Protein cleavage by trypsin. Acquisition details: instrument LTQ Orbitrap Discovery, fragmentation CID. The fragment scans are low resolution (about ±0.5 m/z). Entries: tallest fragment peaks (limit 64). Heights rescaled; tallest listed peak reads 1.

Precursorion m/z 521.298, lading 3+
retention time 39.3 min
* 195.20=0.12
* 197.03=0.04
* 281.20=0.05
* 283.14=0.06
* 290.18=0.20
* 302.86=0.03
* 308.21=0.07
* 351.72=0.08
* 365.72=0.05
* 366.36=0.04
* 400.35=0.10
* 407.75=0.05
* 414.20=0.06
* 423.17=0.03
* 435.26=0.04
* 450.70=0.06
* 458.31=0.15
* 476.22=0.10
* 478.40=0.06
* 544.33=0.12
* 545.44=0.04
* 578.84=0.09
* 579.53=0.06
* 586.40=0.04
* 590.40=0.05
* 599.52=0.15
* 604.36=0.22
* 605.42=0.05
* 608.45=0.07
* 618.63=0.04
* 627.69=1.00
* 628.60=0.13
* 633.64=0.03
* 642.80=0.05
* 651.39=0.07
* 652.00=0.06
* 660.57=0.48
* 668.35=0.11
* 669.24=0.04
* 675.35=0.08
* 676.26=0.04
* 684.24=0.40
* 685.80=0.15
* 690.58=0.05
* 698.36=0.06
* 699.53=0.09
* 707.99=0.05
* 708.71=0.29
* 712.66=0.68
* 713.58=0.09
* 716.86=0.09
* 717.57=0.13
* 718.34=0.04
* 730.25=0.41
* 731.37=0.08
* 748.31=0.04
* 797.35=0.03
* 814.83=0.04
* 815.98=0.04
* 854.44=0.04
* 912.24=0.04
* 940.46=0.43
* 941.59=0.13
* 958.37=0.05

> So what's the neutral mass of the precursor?
1560.872 Da, where the mass equals 3 times (m/z − 1.00728).

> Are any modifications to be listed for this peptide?
No, there is none to report.

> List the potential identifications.
EIYRWPIKESLK
P(correct): 99%
Could also be: none

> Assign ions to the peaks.
* 407.75 = y7++
* 458.31 = y4-H2O
* 476.22 = y4
* 578.84 = y9++
* 586.40 = y5-H2O
* 599.52 = b9-H2O++
* 604.36 = y5
* 605.42 = y5 13C
* 608.45 = b9++
* 660.57 = y10++
* 699.53 = b11-H2O++ or y6-H2O
* 708.71 = b11++
* 716.86 = y11++
* 730.25 = b5-H2O
* 748.31 = b5
* 940.46 = b7-H2O
* 941.59 = b7-H2O 13C
* 958.37 = b7

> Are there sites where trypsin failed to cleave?
2, C-terminal to R4 and K8.